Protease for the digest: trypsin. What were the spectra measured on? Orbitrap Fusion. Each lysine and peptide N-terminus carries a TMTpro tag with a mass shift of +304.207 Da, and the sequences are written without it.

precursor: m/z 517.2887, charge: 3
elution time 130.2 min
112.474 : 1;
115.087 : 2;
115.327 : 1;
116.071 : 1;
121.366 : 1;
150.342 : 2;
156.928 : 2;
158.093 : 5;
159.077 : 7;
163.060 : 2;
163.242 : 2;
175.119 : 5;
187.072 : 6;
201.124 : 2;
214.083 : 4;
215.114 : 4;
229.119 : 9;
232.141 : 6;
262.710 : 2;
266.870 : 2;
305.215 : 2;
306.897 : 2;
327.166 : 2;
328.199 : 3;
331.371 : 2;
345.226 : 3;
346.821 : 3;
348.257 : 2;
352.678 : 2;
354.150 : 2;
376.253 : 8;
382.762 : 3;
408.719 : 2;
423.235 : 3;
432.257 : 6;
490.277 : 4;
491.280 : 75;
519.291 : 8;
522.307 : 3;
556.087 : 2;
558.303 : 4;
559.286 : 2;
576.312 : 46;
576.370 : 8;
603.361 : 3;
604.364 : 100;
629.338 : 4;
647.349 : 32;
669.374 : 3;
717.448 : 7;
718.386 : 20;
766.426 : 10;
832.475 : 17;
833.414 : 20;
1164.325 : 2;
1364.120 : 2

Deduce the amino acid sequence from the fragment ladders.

Precursor: m/z 517.2887; charge: 3+; neutral mass: 1548.844 Da.

y ladder, starting at 19.018 for water plus a proton, read from the C-terminus:
y1 175.119: +156.101 = R
y2 232.141: +57.022 = G
y3 345.226: +113.085 = L/I
y4 432.257: +87.031 = S
y5 519.291: +87.034 = S
y6 576.312: +57.021 = G
y7 647.349: +71.037 = A
y8 718.386: +71.037 = A
y9 833.414: +115.028 = D
Remainder from the last y ion to MH+: 716.44 = unidentified residues

b ions read from the N-terminal end; the starting point is a proton (1.007):
b1 376.253: +375.246 = A with the terminal +304.21
b2 491.280: +115.027 = D
b3 604.364: +113.084 = L/I
b4 717.448: +113.084 = L/I
b5 832.475: +115.027 = D

The matching sequence is ADLIDAAGSSLGR, which has a calculated mass of 1548.843 Da. The ladders do not distinguish L from I.

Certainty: 99%
Fragment ions:
- 158.093: y1-NH3
- 159.077: DA-CO internal
- 175.119: y1
- 187.072: DA internal
- 201.124: SL internal
- 215.114: y2-NH3
- 229.119: DL internal
- 232.141: y2
- 305.215: whole tag
- 328.199: y3-NH3
- 345.226: y3
- 348.257: a1
- 376.253: b1
- 432.257: y4
- 491.280: b2
- 519.291: y5
- 558.303: y6-H2O
- 559.286: y6-NH3
- 576.312: y6
- 576.370: a3
- 604.364: b3
- 629.338: y7-H2O
- 647.349: y7
- 717.448: b4
- 718.386: y8
- 832.475: b5
- 833.414: y9